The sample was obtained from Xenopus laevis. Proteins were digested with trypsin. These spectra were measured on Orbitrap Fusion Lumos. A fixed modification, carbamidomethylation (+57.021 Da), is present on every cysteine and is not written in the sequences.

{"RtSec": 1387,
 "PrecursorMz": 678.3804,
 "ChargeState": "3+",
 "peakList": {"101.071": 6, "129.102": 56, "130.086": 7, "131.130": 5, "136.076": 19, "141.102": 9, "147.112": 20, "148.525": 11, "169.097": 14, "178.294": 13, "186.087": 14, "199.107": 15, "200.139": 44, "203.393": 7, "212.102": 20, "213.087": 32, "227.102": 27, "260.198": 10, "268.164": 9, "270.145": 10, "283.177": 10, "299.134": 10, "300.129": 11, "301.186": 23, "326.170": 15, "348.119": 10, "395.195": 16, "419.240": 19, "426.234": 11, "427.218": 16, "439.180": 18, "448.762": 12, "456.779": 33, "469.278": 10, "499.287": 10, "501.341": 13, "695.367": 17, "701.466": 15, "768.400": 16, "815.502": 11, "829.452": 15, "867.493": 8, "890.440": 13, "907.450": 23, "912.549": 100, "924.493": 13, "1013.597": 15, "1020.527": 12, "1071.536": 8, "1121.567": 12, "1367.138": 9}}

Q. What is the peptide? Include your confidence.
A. AKTPAPEPDLTPNSLQLLK
Conf.: secure

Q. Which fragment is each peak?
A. 101.071 = imm Q; 129.102 = y1-H2O; 130.086 = y1-NH3; 141.102 = internal PA-CO; 147.112 = y1; 169.097 = internal PA; 199.107 = internal TP; 200.139 = b2; 212.102 = internal PN; 213.087 = internal PD; 227.102 = internal PE; 260.198 = y2; 270.145 = internal TPA; 283.177 = b3-H2O; 299.134 = internal PNS; 301.186 = b3; 326.170 = internal PDL; 395.195 = internal PAPE; 426.234 = internal LTPN; 427.218 = internal PDLT; 439.180 = internal PEPD; 456.779 = y8++; 469.278 = b5; 501.341 = y4; 695.367 = b7; 701.466 = y6; 815.502 = y7; 890.440 = b9-NH3; 907.450 = b9; 912.549 = y8; 1013.597 = y9; 1020.527 = b10; 1121.567 = b11

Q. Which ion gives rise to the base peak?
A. m/z 912.549 is due to y8, that is, the last 8 residues (PNSLQLLK), charge 1+.

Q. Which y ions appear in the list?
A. y1, y2, y4, y6, y7, y8 and y9.